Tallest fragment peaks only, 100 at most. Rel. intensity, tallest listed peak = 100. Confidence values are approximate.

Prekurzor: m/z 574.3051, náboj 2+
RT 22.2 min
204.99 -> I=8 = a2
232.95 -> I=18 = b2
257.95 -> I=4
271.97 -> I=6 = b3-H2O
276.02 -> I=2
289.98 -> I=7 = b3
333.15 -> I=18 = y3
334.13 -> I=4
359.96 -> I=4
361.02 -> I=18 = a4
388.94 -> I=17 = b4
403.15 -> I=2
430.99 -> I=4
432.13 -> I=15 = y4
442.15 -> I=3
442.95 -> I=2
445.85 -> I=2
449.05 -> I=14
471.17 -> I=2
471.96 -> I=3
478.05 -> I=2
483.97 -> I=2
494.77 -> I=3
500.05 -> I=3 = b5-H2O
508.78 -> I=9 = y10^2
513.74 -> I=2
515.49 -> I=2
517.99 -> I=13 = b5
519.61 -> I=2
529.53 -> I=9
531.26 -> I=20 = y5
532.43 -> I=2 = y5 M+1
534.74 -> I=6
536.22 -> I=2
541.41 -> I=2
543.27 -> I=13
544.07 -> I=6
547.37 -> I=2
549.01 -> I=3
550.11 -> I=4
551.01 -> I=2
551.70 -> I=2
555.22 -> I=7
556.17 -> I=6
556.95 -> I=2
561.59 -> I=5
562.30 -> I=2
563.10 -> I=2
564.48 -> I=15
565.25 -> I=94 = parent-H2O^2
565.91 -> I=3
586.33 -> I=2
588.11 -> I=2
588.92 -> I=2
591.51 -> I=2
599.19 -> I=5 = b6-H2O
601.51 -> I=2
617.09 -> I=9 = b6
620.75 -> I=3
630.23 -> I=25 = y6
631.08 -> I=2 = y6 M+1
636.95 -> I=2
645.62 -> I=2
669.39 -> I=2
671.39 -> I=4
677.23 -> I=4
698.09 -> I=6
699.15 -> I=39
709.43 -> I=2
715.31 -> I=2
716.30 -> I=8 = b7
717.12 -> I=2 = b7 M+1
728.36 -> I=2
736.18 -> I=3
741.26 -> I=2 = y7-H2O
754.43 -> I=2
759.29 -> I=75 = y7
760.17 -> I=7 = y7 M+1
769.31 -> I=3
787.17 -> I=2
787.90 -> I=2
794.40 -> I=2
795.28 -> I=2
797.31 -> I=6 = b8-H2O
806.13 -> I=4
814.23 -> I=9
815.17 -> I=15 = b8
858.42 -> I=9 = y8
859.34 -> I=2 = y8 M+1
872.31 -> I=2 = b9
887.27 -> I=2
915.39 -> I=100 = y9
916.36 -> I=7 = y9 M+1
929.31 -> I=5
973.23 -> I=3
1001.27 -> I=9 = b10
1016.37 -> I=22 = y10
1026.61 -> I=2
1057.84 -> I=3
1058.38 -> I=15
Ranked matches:
1. MTGVEVVVGEK (prob. 0.99)
Modifications: none | Elemental formula: C49H86N12O17S | Calculated monoisotopic mass: 1146.5955 Da | Mass error: +0.2 ppm | Intensity explained: 66% | Backbone bonds with an ion: 10 of 10 | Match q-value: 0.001 | Protein match: 3-hydroxyacyl-CoA dehydrogenase (hbd1, Q9HRI4) | Protein positions: 152-162

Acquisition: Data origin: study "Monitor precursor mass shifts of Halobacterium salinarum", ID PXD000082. The study's record names Halobacterium salinarum and Homo sapiens. Sample details: strain: NRC-1; material: gas vesicle-depleted cell lysate; medium: complex Halobacterium medium with trace metals (CM+). Proteins were digested with trypsin. Instrument: LTQ Orbitrap; fragmentation: CID. Fragments were measured at unit resolution, so match them within 0.5 m/z.